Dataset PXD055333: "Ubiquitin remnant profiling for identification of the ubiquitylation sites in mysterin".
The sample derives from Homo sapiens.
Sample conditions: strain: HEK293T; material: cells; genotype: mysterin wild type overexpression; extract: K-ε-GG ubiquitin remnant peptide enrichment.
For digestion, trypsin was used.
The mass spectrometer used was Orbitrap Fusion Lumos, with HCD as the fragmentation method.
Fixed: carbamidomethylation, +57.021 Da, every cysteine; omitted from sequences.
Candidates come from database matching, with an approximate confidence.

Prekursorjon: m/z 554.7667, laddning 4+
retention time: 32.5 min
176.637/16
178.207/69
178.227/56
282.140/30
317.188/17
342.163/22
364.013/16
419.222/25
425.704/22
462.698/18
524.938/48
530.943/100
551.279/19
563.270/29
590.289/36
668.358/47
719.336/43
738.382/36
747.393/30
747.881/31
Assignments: {"419.222": "y4", "590.289": "y6 +GN", "719.336": "y7 +E", "563.270": "b5", "282.140": "b5++", "551.279": "b9-H2O++"}
Top candidate: DRPGHVSQK(gg)YSQEGNSGQK - 60%